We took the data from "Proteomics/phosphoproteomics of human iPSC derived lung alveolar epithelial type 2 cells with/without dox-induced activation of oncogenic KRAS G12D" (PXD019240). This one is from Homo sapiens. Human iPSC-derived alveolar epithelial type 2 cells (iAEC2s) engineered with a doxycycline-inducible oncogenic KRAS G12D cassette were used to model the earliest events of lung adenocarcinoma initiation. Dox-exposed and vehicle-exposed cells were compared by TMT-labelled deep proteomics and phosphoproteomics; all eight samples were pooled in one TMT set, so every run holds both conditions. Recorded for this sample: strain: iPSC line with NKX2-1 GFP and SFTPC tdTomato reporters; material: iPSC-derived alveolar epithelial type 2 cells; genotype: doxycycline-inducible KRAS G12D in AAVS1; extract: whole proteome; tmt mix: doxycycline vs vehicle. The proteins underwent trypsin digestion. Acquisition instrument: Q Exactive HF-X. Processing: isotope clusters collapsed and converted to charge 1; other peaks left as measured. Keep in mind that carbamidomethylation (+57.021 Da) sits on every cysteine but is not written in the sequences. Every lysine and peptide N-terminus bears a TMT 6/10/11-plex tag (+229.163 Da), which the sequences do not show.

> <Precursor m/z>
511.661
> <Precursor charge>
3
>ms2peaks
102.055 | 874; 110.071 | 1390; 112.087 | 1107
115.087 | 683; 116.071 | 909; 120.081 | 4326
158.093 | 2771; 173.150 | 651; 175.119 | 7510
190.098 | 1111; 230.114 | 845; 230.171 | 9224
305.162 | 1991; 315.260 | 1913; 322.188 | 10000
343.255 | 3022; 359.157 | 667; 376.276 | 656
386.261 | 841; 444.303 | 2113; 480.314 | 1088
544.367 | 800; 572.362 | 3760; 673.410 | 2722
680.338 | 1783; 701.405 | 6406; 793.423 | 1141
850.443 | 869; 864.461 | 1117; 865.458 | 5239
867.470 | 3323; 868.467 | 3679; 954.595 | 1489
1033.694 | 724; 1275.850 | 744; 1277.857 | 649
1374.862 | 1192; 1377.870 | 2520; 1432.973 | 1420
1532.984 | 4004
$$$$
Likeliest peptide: IHVPKPLDR
Probability correct: 99%
PTMs: only the fixed ones
Calculated monoisotopic mass: 1531.9604 Da
Share of listed intensity explained: 31%
Bonds covered: 5 of 8
Source protein: Protein O-glucosyltransferase 3 (POGLUT3, Q7Z4H8)
Organism: Homo sapiens
Assigned peaks:
intact tag	230.17
y1	175.12
b1	343.26
y1-NH3	158.09
a1	315.26
y6	954.60
Imm-H	110.07
Imm-R-NH3	112.09
b2	480.31
b5	1033.69